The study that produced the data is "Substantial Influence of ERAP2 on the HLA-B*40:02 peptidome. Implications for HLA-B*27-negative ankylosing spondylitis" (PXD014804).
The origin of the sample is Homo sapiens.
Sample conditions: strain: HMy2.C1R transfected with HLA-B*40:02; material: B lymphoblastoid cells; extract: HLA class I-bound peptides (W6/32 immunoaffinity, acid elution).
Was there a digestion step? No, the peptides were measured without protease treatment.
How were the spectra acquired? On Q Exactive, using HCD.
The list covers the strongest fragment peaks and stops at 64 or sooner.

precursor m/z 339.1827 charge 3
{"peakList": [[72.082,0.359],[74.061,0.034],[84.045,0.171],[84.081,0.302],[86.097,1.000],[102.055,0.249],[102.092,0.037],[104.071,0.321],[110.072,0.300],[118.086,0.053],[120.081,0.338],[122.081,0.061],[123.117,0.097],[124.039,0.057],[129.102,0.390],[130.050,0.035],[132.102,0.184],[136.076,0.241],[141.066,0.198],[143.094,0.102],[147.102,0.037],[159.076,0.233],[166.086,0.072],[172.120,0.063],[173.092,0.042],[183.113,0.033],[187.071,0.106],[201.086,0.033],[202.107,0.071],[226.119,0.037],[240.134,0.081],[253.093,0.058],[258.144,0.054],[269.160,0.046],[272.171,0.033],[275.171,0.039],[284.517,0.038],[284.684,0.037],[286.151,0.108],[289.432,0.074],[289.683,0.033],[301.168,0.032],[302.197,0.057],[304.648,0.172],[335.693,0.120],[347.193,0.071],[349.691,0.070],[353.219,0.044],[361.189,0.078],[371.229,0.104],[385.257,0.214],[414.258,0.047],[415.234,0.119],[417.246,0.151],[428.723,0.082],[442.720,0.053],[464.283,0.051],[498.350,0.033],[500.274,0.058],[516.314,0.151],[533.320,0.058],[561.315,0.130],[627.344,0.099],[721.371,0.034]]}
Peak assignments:
* 132.102 = y1 +L
* 415.234 = y7^2
* 187.071 = b2 +GE
* 304.648 = b6^2
* 721.371 = b7 +I
* 361.189 = b7^2
* 442.720 = b8^2 +Y
* 159.076 = a2
* 84.045 = imm. E-H2O
* 86.097 = imm. L/I
* 102.055 = imm. E
* 110.072 = imm. H
* 136.076 = imm. Y
Rank 1: GEHAGRIYL (90%)
Formula: C45H70N14O13; Calculated monoisotopic mass: 1014.5247 Da; Mass error: +1.6 ppm; Explained intensity: 37%; Bonds covered: 4 of 8; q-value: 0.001; Protein match: Enhancer of mRNA-decapping protein 3 (EDC3, Q96F86); Position in protein: 468-476; Taxon: Homo sapiens; Measured neutral mass: 1014.526 Da; Order not fixed by the main ion series: G1-E2, H3-R6